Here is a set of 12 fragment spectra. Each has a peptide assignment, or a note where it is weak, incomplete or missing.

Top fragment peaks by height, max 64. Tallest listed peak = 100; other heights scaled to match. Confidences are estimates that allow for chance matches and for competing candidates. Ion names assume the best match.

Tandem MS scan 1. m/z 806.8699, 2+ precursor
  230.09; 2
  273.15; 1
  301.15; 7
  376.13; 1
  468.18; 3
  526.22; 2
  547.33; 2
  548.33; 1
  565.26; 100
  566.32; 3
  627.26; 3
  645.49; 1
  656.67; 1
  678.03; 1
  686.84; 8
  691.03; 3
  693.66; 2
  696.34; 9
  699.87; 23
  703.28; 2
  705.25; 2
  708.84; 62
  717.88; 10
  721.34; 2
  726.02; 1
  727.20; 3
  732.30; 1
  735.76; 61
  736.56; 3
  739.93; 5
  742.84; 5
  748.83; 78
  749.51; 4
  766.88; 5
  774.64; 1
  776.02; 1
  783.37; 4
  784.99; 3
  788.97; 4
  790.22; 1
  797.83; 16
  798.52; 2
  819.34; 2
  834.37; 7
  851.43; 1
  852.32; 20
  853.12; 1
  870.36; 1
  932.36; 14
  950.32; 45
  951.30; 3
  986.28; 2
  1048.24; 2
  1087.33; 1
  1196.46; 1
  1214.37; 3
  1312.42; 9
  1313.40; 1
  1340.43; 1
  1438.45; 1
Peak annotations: 565.26 y5, 950.32 b7-H3PO4, 797.83 parent-H2O²⁺, 1312.42 y11, 696.34 b5-H3PO4, 301.15 b1, 783.37 b6-H3PO4, 468.18 y4, 566.32 y5 iso1, 951.30 b7-H3PO4 iso1, 627.26 b4, 721.34 y7-H3PO4, 526.22 b3, 1313.40 y11 iso1
Match: [TMT6plex]-APQTS[Phospho]SS[Phospho]PPPVR
How sure: fairly confident
Chemical formula: C60[13C]4H108N17[15N]O26P2 | Residues the ladder does not order: P2-Q3, S5-S7, P9-R12

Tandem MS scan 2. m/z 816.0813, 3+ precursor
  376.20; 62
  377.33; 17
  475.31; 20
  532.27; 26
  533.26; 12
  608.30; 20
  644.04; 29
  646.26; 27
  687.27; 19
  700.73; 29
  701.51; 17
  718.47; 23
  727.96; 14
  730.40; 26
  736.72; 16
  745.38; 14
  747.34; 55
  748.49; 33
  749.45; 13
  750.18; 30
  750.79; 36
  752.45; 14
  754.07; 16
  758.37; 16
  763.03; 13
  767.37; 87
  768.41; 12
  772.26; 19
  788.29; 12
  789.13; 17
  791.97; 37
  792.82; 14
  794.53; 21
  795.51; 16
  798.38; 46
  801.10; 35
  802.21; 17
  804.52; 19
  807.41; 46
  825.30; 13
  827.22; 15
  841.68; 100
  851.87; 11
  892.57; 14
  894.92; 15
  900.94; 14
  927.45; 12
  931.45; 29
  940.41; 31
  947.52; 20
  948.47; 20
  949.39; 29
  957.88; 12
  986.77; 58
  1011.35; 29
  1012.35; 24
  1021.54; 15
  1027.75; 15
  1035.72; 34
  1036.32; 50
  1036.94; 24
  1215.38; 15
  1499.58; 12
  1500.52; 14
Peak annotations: 376.20 y1, 986.77 b18²⁺ or b19-H3PO4²⁺, 747.34 y5, 1036.32 b19²⁺, 791.97 b14-H2O²⁺, 750.79 b13²⁺, 801.10 b14²⁺, 748.49 y5 iso1, 940.41 b6, 1011.35 b7, 644.04 b10²⁺, 700.73 b12²⁺, 646.26 y4, 532.27 y3, 1012.35 b7 iso1, 718.47 y13²⁺, 947.52 y7, 475.31 y2, 377.33 y1 iso1, 754.07 y14²⁺, 827.22 b5, 1215.38 b9, 900.94 b16²⁺, 1500.52 b13 iso1, 533.26 y3 iso1, 1499.58 b13, 957.88 b17²⁺, 851.87 b16-H3PO4²⁺
Match: [TMT6plex]-SS[Phospho]DDLLAGM[Oxidation]AGGVTVTNGVK[TMT6plex]
How sure: leaning
Lower-ranked matches: [TMT6plex]-S[Phospho]SDDLLAGM[Oxidation]AGGVTVTNGVK[TMT6plex] - doubtful
Same sequence; the site is what is uncertain.

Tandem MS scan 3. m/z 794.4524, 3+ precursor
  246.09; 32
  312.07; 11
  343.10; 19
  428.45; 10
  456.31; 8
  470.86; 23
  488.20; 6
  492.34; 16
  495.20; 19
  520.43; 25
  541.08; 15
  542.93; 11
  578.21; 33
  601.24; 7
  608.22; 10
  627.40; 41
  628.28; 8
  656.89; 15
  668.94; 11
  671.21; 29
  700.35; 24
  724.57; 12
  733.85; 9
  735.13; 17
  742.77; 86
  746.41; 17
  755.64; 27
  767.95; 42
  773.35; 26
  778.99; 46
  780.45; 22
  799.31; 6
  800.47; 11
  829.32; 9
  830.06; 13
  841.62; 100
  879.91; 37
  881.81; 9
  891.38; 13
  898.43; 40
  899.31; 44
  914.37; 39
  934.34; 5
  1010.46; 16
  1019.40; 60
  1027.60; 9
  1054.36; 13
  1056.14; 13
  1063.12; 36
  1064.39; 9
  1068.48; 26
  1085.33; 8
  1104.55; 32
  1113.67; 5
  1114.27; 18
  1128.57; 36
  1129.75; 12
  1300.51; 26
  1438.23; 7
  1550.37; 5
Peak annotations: 841.62 b11²⁺, 742.77 b10-H3PO4²⁺, 627.40 b7²⁺, 898.43 b13-H3PO4²⁺, 914.37 y8, 879.91 y14²⁺, 1128.57 y10, 578.21 b7-H3PO4²⁺, 1104.55 b16²⁺, 246.09 y2, 1068.48 b15²⁺, 1300.51 y12, 700.35 y6, 343.10 b1, 492.34 b5-H3PO4²⁺, 891.38 b12²⁺, 1129.75 y10 iso1, 312.07 b3²⁺, 668.94 b8-H2O²⁺, 829.32 y13²⁺, 1027.60 y9, 456.31 b2, 601.24 y5, 799.31 y7, 488.20 y4
Match: [TMT6plex]-LLS[Phospho]TK[TMT6plex]GDTLDVVLLEAR
How sure: leaning
Lower-ranked matches: [TMT6plex]-LLST[Phospho]K[TMT6plex]GDTLDVVLLEAR - doubtful
Same sequence; the site is what is uncertain.

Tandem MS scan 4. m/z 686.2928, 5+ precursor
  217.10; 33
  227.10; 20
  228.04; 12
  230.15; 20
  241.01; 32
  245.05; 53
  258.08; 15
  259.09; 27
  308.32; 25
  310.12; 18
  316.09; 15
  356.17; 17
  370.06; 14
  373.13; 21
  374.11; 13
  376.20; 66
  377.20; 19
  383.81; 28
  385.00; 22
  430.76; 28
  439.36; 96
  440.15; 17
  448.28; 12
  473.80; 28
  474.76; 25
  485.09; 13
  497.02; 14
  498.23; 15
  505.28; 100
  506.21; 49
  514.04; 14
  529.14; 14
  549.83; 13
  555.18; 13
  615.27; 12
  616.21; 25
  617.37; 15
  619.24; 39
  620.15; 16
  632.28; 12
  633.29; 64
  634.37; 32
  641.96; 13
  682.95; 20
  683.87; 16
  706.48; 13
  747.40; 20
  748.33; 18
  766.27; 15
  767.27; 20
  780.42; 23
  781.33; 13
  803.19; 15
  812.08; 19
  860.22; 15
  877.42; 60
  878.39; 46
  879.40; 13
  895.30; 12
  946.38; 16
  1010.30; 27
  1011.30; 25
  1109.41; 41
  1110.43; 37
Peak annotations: 505.28 y2, 439.36 y5²⁺, 376.20 y1, 633.29 y3, 877.42 y5, 1109.41 b7, 619.24 b3, 634.37 y3 iso1, 1010.30 b6, 780.42 y4, 377.20 y1 iso1, 620.15 b3 iso1, 766.27 b4, 781.33 y4 iso1, 895.30 b5, 615.27 y3-H2O
Match: [TMT6plex]-EM[Oxidation]LM[Oxidation]EDVGS[Phospho]EEEQEEEDEAPFQEK[TMT6plex]
How sure: confident
Chemical formula: C133[13C]8H218N29[15N]2O61PS2 | Residues the ladder does not order: E1-L3, G8-A19

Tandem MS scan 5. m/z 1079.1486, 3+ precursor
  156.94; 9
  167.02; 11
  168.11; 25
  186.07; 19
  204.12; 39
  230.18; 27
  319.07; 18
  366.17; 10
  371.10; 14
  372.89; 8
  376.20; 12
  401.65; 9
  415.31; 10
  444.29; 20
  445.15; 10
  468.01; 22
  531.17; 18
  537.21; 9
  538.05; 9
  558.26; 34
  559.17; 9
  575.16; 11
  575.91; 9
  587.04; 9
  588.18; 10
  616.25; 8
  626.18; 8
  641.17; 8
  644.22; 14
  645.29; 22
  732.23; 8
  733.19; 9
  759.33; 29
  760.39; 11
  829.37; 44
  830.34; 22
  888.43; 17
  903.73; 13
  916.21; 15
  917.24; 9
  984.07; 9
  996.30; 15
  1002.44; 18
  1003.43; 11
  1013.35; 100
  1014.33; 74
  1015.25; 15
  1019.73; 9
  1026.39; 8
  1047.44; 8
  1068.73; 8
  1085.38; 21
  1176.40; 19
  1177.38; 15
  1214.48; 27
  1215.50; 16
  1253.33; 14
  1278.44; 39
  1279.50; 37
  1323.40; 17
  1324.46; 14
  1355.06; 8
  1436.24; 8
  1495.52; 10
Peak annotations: 1013.35 y11, 1014.33 y11 iso1, 829.37 y9, 1278.44 b9, 1279.50 b9 iso1, 558.26 y6, 759.33 b5, 645.29 y7, 830.34 y9 iso1, 444.29 b2, 1176.40 y12, 531.17 b3, 1002.44 b7, 319.07 y3, 888.43 b6, 1323.40 y13, 996.30 y11-NH3, 1177.38 y12 iso1, 916.21 y10, 1324.46 y13 iso1, 644.22 b4, 760.39 b5 iso1, 1003.43 b7 iso1, 1495.52 y15, 415.31 y9²⁺, 559.17 y6 iso1, 917.24 y10 iso1, 156.94 y1-H2O, 732.23 y8, 626.18 b4-H2O
Match: [TMT6plex]-TISIDENM[Oxidation]EPS[Phospho]PTGDFYPSPSSPAAGSR
How sure: fairly confident
Lower-ranked matches: [TMT6plex]-TISIDENM[Oxidation]EPSPT[Phospho]GDFYPSPSSPAAGSR - doubtful
Same sequence; the site is what is uncertain.
Chemical formula: C132[13C]4H209N33[15N]O53PS | Residues the ladder does not order: T1-I2, M8-E9, P10-T13, G14-D15, P23-A25, G26-R28

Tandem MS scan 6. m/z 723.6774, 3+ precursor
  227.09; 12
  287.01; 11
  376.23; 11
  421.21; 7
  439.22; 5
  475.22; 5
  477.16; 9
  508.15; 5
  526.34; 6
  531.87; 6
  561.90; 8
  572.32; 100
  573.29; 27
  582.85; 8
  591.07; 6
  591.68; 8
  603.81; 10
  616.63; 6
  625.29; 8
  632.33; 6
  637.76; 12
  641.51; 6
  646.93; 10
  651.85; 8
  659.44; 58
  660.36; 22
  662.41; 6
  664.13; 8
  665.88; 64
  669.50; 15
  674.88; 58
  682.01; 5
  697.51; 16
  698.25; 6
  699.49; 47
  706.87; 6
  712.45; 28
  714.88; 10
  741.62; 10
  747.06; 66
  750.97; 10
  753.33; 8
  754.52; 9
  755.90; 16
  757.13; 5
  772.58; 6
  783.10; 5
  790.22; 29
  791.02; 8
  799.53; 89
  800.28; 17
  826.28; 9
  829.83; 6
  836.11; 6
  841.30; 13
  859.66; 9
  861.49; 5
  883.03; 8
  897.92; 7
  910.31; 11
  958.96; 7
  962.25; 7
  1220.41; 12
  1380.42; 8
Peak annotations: 572.32 y3, 799.53 b12²⁺, 747.06 b11-H2O²⁺, 659.44 y4, 699.49 b10²⁺, 790.22 b12-H2O²⁺, 573.29 y3 iso1, 660.36 y4 iso1, 755.90 b11²⁺, 376.23 y1, 287.01 y3²⁺, 646.93 b9-H2O²⁺, 859.66 y6, 754.52 y5-H2O, 826.28 b5, 591.68 b8²⁺, 706.87 b11-H3PO4²⁺, 641.51 y4-H2O, 772.58 y5, 508.15 b2, 475.22 y2
Match: [TMT6plex]-DYTGC[Carbamidomethyl]S[Phospho]TSESLSPVK[TMT6plex]
How sure: tentative
Lower-ranked matches: [TMT6plex]-DYTGC[Carbamidomethyl]STS[Phospho]ESLSPVK[TMT6plex] - doubtful; [TMT6plex]-DYT[Phospho]GC[Carbamidomethyl]STSESLSPVK[TMT6plex] - doubtful; [TMT6plex]-DYTGC[Carbamidomethyl]ST[Phospho]SESLSPVK[TMT6plex] - doubtful
Same sequence; the site is what is uncertain.

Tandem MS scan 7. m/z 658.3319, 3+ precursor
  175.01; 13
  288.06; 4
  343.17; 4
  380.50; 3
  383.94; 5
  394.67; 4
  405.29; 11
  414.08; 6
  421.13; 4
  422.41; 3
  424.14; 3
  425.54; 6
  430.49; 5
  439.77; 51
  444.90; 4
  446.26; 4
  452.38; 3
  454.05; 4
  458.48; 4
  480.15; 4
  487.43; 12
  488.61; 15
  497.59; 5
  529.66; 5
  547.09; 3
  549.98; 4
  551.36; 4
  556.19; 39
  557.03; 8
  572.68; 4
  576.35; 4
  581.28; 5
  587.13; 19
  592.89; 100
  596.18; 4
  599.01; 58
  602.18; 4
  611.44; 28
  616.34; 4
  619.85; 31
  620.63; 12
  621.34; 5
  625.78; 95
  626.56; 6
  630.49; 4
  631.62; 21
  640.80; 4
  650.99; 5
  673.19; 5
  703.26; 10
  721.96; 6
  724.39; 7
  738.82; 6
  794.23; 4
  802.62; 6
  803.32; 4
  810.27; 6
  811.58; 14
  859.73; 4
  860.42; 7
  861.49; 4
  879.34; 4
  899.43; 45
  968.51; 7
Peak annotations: 625.78 parent-H3PO4³⁺, 899.43 y8, 556.19 b4-H3PO4, 611.44 y11-H3PO4²⁺ or y10²⁺, 587.13 b9-H3PO4²⁺, 488.61 b7-H3PO4²⁺, 175.01 y1, 405.29 b6-H3PO4²⁺, 703.26 y6, 557.03 b4-H3PO4 iso1, 968.51 y9-H3PO4, 616.34 y5, 794.23 b13-H3PO4²⁺, 630.49 b10-H3PO4²⁺, 288.06 y2
Match: [TMT6plex]-GSLS[Phospho]PRS[Phospho]PVSSLQIR
How sure: confident
Chemical formula: C75[13C]4H140N23[15N]O30P2 | Residues the ladder does not order: G1-S7, P8-V9, S11-Q13

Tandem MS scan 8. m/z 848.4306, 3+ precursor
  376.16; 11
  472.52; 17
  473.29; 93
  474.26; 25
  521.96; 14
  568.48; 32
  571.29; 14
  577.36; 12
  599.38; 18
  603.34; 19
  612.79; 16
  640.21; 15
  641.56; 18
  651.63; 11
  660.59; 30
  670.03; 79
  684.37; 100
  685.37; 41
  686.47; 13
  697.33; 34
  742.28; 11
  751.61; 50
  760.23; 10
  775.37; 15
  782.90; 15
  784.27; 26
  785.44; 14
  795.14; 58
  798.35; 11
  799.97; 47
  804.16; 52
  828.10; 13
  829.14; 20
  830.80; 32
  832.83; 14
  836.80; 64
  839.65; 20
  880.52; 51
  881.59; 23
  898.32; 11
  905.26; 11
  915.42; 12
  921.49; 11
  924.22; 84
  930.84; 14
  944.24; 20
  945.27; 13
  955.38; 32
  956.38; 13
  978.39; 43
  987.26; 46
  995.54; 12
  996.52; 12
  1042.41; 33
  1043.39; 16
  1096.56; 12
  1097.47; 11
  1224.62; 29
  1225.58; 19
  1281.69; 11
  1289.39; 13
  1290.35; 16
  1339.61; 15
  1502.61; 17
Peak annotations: 684.37 b4, 473.29 y2, 924.22 b17²⁺, 670.03 b12²⁺, 795.14 b14²⁺, 880.52 b6 or b16²⁺, 751.61 b13²⁺, 987.26 y18²⁺ or b19-H3PO4²⁺, 685.37 b4 iso1, 697.33 y4, 1042.41 y8, 955.38 y7, 660.59 y11²⁺, 1224.62 b10, 784.27 y5, 474.26 y2 iso1, 603.34 y9²⁺, 1225.58 b10 iso1, 599.38 y4-H3PO4, 641.56 b11²⁺, 612.79 b10²⁺, 1043.39 y8 iso1, 640.21 y3, 930.84 y17²⁺, 571.29 b3, 521.96 y8²⁺, 785.44 y5 iso1, 832.83 y15²⁺ or y16-H3PO4²⁺, 956.38 y7 iso1, 995.54 b7, 1096.56 b8, 376.16 y1, 1281.69 b11, 921.49 y17-H2O²⁺, 898.32 y6
Match: [TMT6plex]-IEVLPVDTGAGGYSGNSGS[Phospho]PK[TMT6plex]
How sure: confident
Chemical formula: C102[13C]8H178N25[15N]2O39P | Residues the ladder does not order: I1-V3, P5-D7, G9-A10

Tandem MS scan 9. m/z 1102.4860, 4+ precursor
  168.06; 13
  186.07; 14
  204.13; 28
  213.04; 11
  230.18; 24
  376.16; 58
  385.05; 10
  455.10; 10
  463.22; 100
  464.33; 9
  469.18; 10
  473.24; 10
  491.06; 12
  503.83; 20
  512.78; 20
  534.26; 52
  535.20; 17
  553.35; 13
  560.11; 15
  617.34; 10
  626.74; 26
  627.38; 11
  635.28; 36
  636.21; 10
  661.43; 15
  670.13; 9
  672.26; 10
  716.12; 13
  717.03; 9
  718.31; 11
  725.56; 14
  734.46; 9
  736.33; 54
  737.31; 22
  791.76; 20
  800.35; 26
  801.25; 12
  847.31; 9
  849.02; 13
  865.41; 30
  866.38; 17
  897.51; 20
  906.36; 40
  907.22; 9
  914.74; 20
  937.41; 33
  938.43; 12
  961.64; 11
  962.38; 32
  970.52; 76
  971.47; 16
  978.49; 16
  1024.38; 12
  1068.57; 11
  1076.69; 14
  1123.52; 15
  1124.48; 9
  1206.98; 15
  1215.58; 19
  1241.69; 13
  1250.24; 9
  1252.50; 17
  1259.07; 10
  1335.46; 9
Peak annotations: 463.22 y2, 970.52 b15²⁺, 376.16 y1, 736.33 y5, 534.26 y3, 906.36 b14²⁺, 635.28 y4, 937.41 b6, 865.41 y6, 800.35 b5, 626.74 b9²⁺, 737.31 y5 iso1, 512.78 b7²⁺, 791.76 b12²⁺, 1215.58 b19²⁺, 1252.50 b9, 535.20 y3 iso1, 866.38 y6 iso1, 978.49 y7, 1123.52 b8, 1076.69 b17²⁺, 849.02 b13²⁺, 801.25 b5 iso1, 938.43 b6 iso1, 1024.38 b7, 718.31 y5-H2O, 672.26 b4, 1259.07 b20²⁺, 636.21 y4 iso1, 617.34 y4-H2O, 469.18 b6²⁺, 734.46 b11²⁺, 1124.48 b8 iso1, 464.33 y2 iso1, 847.31 y14-H3PO4²⁺ or y6-H2O
Match: [TMT6plex]-TINNQHSVESQDNDQPDYDSVAS[Phospho]DEDTDLETTASK[TMT6plex]
How sure: tentative
Lower-ranked matches: [TMT6plex]-TINNQHSVESQDNDQPDYDSVASDEDT[Phospho]DLETTASK[TMT6plex] - doubtful; [TMT6plex]-TINNQHSVESQDNDQPDYDS[Phospho]VASDEDTDLETTASK[TMT6plex] - doubtful
Same sequence; the site is what is uncertain.

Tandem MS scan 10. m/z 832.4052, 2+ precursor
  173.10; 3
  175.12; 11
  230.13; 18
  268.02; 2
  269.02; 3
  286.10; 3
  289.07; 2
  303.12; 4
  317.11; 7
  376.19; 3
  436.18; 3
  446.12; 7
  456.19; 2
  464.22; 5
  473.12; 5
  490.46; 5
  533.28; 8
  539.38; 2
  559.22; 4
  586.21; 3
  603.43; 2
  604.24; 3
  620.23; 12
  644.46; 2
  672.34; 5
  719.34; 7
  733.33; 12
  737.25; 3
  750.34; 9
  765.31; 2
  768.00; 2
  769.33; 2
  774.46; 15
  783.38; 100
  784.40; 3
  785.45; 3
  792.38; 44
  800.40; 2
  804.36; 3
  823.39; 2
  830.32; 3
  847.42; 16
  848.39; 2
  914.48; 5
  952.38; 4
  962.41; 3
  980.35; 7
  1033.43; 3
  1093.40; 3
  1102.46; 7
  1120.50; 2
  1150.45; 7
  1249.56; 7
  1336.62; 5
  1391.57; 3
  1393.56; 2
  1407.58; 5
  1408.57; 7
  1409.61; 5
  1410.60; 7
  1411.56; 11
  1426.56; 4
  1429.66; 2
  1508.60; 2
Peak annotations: 783.38 parent-H3PO4²⁺, 847.42 y7, 733.33 y6, 175.12 y1, 533.28 b3-H3PO4, 317.11 b1, 1150.45 b9-H3PO4, 446.12 b2-H2O, 719.34 b5-H3PO4, 1102.46 y10-H3PO4, 980.35 b7-H3PO4, 1249.56 y11-H3PO4, 464.22 b2, 303.12 y2, 1093.40 b8-H3PO4, 1033.43 y9, 286.10 y2-NH3, 604.24 b4-H3PO4, 436.18 a2, 1391.57 b11-H3PO4, 830.32 y7-NH3, 962.41 y8, 586.21 y5, 456.19 y4-NH3, 289.07 a1, 848.39 y7 iso1, 823.39 parent-H2O²⁺
Match: [TMT6plex]-SFS[Phospho]ADNFIGIQR
How sure: confident
Chemical formula: C68[13C]4H112N18[15N]O24P | Residues the ladder does not order: I8-I10

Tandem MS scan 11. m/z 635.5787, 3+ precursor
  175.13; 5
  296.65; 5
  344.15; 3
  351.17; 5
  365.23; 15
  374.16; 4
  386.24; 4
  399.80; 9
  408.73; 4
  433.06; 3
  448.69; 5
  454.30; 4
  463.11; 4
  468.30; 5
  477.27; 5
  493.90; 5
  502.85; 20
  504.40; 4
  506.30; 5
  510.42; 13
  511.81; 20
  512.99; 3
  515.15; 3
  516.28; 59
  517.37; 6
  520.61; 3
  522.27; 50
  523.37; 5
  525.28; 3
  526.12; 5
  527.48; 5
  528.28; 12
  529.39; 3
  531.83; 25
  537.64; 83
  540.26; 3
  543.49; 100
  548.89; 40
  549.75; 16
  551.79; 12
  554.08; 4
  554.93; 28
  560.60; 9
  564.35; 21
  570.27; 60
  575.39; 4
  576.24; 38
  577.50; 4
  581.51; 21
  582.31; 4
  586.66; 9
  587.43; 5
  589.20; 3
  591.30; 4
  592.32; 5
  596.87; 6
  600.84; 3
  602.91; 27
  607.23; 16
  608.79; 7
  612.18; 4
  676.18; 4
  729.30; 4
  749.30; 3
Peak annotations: -
Match: none found

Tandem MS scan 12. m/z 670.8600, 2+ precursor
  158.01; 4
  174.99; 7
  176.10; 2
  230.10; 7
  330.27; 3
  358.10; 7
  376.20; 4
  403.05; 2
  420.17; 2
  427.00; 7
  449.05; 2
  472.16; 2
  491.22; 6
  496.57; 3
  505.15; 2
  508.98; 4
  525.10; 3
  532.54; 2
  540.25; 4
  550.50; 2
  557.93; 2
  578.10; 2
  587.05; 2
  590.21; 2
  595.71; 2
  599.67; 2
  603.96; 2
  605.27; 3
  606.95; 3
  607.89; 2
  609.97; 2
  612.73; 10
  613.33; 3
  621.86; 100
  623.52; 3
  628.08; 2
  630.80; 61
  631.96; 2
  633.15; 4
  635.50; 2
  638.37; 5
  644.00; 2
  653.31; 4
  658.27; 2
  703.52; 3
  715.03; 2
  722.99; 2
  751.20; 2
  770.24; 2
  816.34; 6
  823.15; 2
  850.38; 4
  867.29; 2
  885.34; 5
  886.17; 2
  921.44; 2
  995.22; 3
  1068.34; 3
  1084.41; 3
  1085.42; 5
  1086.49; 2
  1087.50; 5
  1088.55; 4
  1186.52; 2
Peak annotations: 621.86 parent-H3PO4²⁺, 174.99 y1, 358.10 b1, 491.22 y5, 816.34 y8, 638.37 b3, 885.34 y9-H3PO4, 850.38 b5, 540.25 b3-H3PO4, 158.01 y1-NH3, 653.31 b4-H3PO4, 525.10 b2, 330.27 a1, 921.44 b6, 420.17 y4, 886.17 y9-H3PO4 iso1
Match: [TMT6plex]-QS[Phospho]IIVAASSR
How sure: confident
Chemical formula: C51[13C]4H99N15[15N]O20P | Residues the ladder does not order: I4-V5, A7-S9

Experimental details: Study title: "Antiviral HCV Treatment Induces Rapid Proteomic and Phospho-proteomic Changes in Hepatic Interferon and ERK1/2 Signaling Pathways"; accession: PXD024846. In terms of species, the sample is from Homo sapiens. Spectrometer: Orbitrap Fusion. MS2 resolution: low (0.5 m/z tolerance).